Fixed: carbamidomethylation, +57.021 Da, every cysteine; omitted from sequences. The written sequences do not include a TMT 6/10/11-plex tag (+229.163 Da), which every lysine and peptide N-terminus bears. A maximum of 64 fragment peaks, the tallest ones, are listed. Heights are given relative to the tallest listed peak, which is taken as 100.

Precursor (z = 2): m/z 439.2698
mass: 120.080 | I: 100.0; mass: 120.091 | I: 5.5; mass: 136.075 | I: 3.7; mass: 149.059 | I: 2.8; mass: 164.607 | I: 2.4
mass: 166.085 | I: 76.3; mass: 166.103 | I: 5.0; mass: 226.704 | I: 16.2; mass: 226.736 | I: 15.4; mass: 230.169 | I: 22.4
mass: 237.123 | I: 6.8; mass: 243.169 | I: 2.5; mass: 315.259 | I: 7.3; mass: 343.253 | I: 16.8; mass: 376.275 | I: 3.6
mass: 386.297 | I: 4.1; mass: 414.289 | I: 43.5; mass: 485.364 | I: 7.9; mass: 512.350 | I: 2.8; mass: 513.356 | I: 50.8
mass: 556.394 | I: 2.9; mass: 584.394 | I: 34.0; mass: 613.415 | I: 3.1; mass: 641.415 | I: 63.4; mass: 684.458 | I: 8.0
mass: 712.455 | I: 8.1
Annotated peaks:
- y1, 166.085
- y2, 237.123
- b1, 343.253
- b2, 414.289
- b3, 513.356
- b4, 584.394
- b5, 641.415
- b6, 712.455
- a1, 315.259
- a2, 386.297
- a3, 485.364
- a4, 556.394
- a5, 613.415
- a6, 684.458
- Imm-F, 120.080
- intact tag, 230.169
Peptide candidates:
#1 LAVAGAF	99%
Molecular formula: C39[13C]4H69N8[15N]O10
Mass error: -2.4 ppm
Matched intensity: 88%
Bonds covered: 6 of 6
Precursor neutral mass: 876.525 Da
Order not shown by the fragments: none

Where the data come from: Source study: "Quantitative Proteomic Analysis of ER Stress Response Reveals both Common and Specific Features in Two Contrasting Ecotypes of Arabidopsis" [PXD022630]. The material is from Arabidopsis thaliana. The sample: material: whole seedlings. The peptides come from proteins digested with trypsin. Fragmentation was carried out by HCD, with Q Exactive as the instrument.